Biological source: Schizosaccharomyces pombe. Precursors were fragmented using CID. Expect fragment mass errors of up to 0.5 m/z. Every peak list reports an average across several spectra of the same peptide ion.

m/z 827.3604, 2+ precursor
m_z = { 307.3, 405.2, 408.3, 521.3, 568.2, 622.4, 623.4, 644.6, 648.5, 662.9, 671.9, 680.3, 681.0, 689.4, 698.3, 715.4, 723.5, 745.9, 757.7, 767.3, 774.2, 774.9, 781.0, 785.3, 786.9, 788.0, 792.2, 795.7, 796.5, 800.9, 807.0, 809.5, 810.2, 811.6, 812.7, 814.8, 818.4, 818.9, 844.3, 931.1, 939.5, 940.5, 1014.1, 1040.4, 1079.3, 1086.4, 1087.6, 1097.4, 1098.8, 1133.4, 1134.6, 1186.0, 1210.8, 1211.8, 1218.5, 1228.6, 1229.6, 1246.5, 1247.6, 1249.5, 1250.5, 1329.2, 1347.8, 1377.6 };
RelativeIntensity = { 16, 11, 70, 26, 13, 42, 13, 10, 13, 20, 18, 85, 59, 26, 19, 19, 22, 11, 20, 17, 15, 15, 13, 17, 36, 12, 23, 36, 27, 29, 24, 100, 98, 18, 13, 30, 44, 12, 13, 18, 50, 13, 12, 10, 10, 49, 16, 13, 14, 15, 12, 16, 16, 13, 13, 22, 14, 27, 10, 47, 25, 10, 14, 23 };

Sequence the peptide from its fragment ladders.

Neutral precursor mass: 1652.706 Da, from m/z 827.3604 at charge 2+.

For the y series, read from the C-terminus and start from water plus a proton (19.018):
y 307.3: +288.3 = a stretch of undetermined residues
y 408.3: +101.0 = T
y 521.3: +113.0 = L/I
y 622.4: +101.1 = T
y 723.5: +101.1 = T
y 810.2: +86.7 = S
y 939.5: +129.3 = E
y 1086.4: +146.9 = perhaps F, or M(+15.99)
y 1249.5: +163.1 = Y
y 1377.6: +128.1 = K/Q
MH+ - last y ion: 276.1 = a gap, perhaps E + F, or E + M(+15.99), or L/I + Y

b fragments, read from the N-terminus, starting with one proton (1.007):
b 405.2: +404.2 = a stretch of undetermined residues
b 568.2: +163.0 = Y
b 715.4: +147.2 = perhaps F, or M(+15.99)
b 844.3: +128.9 = E
b 1133.4: +289.1 = a gap, perhaps C + W
b 1246.5: +113.1 = L/I
Last b ion to MH+ minus water: 389.2 = a stretch of undetermined residues

So far the sequence reads (276.1 Da)(K/Q)Y(147.2 Da)ESTTLT(288.3 Da), with masses in place of the unread parts. L is written for L/I.

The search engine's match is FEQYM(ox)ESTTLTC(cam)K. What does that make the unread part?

The gap of 276.1 is FE, calculated 276.111.
The gap of 147.2 is M(ox), calculated 147.035.
The gap of 288.3 is C(cam)K, calculated 288.126.
The whole peptide comes to 1652.706 Da, against 1652.706 measured.

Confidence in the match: 0.99
Identified fragments: 307.3 -> y2, 408.3 -> y3, 521.3 -> y4, 622.4 -> y5, 723.5 -> y6, 810.2 -> y7, 939.5 -> y8, 1086.4 -> y9, 1249.5 -> y10, 1377.6 -> y11, 689.4 -> y11²⁺, 405.2 -> b3, 568.2 -> b4, 715.4 -> b5, 844.3 -> b6, 1133.4 -> b9, 1246.5 -> b10, 698.3 -> b5-NH3, 1228.6 -> b10-H2O, 818.4 -> precursor-H2O²⁺, 623.4 -> y5 iso1, 940.5 -> y8 iso1, 1087.6 -> y9 iso1, 1134.6 -> b9 iso1, 1229.6 -> b10-H2O iso1, 1247.6 -> b10 iso1, 1250.5 -> y10 iso1